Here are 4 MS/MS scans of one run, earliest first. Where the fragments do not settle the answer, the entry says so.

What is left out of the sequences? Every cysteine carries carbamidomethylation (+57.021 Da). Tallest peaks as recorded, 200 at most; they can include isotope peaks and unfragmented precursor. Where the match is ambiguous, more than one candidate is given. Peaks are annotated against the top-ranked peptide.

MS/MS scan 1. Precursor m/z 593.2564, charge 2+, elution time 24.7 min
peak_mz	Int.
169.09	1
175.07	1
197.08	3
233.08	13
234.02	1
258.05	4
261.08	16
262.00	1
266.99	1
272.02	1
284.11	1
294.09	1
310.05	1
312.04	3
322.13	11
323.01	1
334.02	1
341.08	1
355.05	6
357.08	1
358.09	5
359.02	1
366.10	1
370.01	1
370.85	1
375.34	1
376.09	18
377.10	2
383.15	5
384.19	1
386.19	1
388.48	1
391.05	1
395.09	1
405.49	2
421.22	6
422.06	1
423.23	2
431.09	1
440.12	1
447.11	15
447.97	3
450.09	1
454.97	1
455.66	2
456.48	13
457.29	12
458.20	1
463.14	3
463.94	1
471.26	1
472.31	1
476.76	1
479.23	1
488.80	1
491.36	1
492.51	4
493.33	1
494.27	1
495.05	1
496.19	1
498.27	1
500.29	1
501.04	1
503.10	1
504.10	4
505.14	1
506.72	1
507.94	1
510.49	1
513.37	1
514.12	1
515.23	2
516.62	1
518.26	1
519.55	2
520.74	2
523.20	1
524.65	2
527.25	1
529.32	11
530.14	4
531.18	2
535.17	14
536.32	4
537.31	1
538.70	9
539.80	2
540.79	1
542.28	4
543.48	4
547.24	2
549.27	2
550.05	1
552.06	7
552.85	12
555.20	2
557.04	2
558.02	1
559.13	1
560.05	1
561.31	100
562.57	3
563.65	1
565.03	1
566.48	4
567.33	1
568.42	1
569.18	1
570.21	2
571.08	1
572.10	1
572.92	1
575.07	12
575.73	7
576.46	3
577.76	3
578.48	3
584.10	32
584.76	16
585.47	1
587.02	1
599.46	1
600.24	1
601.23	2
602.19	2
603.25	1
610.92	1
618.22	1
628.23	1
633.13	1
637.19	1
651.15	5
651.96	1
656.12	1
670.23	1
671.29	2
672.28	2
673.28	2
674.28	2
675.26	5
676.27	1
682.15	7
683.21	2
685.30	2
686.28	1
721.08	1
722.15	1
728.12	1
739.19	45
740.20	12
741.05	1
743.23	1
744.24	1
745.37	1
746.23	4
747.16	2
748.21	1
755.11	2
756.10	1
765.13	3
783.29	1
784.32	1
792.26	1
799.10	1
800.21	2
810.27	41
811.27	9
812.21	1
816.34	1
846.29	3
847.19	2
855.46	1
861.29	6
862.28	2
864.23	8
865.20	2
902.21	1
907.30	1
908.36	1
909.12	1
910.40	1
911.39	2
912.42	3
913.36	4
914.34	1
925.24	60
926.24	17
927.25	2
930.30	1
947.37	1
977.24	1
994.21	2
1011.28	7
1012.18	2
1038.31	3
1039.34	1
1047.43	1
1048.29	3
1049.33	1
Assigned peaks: 682.15 (y(5)) | 739.19 (y(6)) | 810.27 (y(7)) | 925.24 (y(8)) | 463.14 (y(8)(2+)) | 1038.31 (y(9)) | 261.08 (b(2)) | 376.09 (b(3)) | 447.11 (b(4)) | 504.10 (b(5)) | 1011.28 (b(9)) | 358.09 (b(3)-H2O) | 994.21 (b(9)-NH3) | 233.08 (a(2)) | 584.10 (precursor-H2O(2+)) | 359.02 (b(3)-H2O M+1) | 377.10 (b(3) M+1) | 447.97 (b(4) M+1) | 505.14 (b(5) M+1) | 683.21 (y(5) M+1) | 740.20 (y(6) M+1) | 811.27 (y(7) M+1) | 926.24 (y(8) M+1) | 1012.18 (b(9) M+1) | 1039.34 (y(9) M+1)
Best candidate: M[Oxidation]LDAGM[Dioxidation]NVMR (85%)
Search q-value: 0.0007
Protein: Pyruvate kinase I (pykF, P0AD62)
Residues: 23-32

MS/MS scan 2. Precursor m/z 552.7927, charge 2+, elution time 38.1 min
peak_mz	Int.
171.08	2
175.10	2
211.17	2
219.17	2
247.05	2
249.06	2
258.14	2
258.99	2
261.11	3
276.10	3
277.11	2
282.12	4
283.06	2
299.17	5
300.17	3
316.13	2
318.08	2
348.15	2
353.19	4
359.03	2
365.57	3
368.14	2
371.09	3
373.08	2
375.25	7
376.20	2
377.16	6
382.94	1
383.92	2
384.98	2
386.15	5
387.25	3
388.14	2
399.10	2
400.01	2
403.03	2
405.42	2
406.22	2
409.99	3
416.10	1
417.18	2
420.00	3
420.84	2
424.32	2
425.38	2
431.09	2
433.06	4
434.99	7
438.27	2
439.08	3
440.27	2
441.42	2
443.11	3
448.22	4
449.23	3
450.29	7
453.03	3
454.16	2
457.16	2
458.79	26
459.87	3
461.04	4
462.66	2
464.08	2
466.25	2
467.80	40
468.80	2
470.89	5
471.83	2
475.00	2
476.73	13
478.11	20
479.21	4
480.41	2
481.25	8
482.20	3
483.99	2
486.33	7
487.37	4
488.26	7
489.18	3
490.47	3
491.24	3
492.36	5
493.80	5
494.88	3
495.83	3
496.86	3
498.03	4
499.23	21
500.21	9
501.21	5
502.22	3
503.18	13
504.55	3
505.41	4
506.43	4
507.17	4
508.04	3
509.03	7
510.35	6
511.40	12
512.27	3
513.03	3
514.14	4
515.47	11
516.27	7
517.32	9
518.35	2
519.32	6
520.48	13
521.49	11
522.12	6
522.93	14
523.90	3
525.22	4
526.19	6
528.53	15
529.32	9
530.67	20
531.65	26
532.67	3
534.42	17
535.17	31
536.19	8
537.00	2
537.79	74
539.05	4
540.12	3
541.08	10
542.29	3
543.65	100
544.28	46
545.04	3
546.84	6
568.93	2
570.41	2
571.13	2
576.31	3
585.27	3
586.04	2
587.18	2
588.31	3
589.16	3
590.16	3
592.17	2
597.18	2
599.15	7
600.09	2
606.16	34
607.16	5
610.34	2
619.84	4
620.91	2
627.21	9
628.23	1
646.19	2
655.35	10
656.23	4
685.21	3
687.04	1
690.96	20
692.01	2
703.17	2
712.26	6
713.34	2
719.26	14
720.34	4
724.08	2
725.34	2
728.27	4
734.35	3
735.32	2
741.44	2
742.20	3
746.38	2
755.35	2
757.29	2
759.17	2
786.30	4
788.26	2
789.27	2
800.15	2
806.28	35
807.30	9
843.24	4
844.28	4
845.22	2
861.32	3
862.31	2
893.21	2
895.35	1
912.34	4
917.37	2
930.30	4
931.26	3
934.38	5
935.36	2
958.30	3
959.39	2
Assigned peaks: 175.10 (y(1)) | 377.16 (y(2)) | 478.11 (y(3)) | 606.16 (y(4)) | 719.26 (y(5)) | 806.28 (y(6)) | 934.38 (y(7)) | 467.80 (y(7)(2+)) | 503.18 (y(8)(2+)) | 171.08 (b(2)) | 386.15 (b(4)) | 499.23 (b(5)) | 627.21 (b(6)) | 728.27 (b(7)) | 930.30 (b(8)) | 788.26 (y(6)-H2O) | 458.79 (y(7)-H2O(2+)) | 282.12 (b(3)-NH3) | 481.25 (b(5)-H2O) | 912.34 (b(8)-H2O) | 543.65 (precursor-H2O(2+)) | 479.21 (y(3) M+1) | 500.21 (b(5) M+1) | 607.16 (y(4) M+1) | 628.23 (b(6) M+1) | 720.34 (y(5) M+1) | 807.30 (y(6) M+1) | 931.26 (b(8) M+1) | 935.36 (y(7) M+1)
Best candidate: VAQSLQTW[Oxidation]R (90%)
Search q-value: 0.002
Protein: Glyoxylate/hydroxypyruvate reductase A (ghrA, Q8X9K1)
Residues: 151-159

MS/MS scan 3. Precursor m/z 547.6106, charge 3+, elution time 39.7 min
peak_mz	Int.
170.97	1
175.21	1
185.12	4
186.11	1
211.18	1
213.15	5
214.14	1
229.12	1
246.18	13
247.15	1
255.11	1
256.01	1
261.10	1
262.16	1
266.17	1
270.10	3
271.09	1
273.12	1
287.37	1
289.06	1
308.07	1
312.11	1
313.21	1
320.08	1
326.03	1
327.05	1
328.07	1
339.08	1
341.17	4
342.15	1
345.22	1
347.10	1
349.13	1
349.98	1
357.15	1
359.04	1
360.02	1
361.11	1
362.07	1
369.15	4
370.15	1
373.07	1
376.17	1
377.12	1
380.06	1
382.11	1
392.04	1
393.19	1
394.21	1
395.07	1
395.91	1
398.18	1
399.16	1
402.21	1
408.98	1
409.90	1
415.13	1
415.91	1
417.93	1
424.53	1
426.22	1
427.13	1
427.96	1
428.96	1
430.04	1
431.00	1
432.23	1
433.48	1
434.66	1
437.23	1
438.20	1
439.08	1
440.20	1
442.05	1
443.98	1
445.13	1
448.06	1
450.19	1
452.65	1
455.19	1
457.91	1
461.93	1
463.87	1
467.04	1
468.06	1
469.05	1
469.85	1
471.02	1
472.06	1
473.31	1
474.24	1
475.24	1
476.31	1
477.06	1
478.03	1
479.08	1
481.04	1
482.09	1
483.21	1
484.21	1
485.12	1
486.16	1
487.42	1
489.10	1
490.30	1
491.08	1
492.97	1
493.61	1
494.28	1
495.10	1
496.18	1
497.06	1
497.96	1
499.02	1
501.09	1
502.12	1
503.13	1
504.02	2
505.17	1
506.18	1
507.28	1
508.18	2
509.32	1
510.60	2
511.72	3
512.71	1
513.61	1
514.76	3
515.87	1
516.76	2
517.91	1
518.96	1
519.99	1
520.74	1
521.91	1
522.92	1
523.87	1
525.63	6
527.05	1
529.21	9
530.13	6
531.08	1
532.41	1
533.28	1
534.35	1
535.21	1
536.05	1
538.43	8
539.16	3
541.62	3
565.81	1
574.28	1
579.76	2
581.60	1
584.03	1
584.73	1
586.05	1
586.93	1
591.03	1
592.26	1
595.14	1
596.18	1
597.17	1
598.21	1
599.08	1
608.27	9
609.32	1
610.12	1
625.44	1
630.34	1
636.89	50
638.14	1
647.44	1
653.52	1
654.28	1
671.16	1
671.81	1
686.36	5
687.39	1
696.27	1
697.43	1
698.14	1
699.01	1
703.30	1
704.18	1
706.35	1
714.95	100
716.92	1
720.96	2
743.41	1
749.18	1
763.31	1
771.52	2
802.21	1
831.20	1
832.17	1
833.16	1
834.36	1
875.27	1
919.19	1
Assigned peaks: 608.27 (y(12)(2+)) | 636.89 (y(13)(2+)) | 714.95 (y(15)(2+)) | 213.15 (b(2)) | 270.10 (b(3)) | 369.15 (b(4)) | 341.17 (a(4)) | 541.62 (precursor-H2O(3+)) | 370.15 (b(4) M+1)
Best candidate: VIGVGGGGGNAVEH[Oxidation]M[Oxidation]VR (30%)

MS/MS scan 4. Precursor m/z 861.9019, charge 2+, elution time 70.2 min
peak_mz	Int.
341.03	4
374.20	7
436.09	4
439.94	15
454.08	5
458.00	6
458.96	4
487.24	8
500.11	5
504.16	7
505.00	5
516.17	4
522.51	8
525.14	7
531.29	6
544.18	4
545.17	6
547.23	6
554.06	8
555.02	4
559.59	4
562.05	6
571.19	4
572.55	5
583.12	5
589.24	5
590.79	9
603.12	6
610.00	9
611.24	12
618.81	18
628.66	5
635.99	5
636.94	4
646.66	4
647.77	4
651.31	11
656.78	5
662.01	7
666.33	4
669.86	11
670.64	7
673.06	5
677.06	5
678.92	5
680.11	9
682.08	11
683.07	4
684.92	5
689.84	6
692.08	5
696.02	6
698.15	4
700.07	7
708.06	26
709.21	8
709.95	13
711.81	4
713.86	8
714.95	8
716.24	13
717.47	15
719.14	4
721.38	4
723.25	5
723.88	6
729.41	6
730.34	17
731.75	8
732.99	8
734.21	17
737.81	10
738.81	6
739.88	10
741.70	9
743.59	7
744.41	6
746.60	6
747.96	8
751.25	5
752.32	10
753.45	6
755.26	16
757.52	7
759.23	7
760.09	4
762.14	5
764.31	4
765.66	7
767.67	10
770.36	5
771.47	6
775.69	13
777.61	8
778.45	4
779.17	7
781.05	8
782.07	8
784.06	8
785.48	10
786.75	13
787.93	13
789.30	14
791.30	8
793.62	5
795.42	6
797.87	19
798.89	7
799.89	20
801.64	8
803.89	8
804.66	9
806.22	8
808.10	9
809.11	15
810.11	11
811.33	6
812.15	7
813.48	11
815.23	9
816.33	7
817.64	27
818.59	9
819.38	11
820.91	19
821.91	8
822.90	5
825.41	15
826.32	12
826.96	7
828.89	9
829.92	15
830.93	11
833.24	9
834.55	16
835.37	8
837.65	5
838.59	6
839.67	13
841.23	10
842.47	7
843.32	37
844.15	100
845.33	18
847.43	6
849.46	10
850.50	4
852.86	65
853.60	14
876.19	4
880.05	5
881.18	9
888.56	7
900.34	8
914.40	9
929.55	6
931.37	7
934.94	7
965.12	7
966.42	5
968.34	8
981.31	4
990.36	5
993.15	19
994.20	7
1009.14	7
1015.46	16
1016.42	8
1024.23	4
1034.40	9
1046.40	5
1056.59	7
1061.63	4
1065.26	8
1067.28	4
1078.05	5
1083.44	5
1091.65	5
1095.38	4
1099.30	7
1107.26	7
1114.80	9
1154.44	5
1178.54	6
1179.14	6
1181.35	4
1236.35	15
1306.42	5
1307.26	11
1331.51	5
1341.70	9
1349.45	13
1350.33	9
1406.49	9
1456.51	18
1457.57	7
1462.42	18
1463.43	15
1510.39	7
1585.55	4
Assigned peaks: 487.24 (y(4)) | 730.34 (y(6)) | 843.32 (y(7)) | 914.40 (y(8)) | 1015.46 (y(9)) | 1178.54 (y(10)) | 1456.51 (y(12)) | 1585.55 (y(13)) | 708.06 (b(5)) | 809.11 (b(6)) | 993.15 (b(8)) | 1107.26 (b(9)) | 1236.35 (b(10)) | 1349.45 (b(11)) | 1462.42 (b(12)) | 680.11 (a(5)) | 781.05 (a(6)) | 852.86 (precursor-H2O(2+)) | 709.21 (b(5) M+1) | 994.20 (b(8) M+1) | 1016.42 (y(9) M+1) | 1350.33 (b(11) M+1) | 1457.57 (y(12) M+1) | 1463.43 (b(12) M+1)
Best candidate: HEDM[Dioxidation]YTAINELINK (85%)
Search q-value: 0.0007
Protein: Ribosome-associated factor Y (yfiA, P0AD51)
Residues: 67-80

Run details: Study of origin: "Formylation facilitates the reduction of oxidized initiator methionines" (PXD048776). Sample: Escherichia coli. The study asks how formylation or acetylation of initiator methionines affects their oxidation and their enzymatic reduction by methionine sulfoxide reductases. These two runs appear to be in vitro assays of a formylated MobB N-terminal substrate reduced by MsrA or by MsrB. The sample: method: C18 nanoLC, Orbitrap Fusion Lumos, positive mode, DDA CID. The peptides come from proteins digested with trypsin. Fragmentation type: CID. MS2 resolution: low (0.5 m/z tolerance).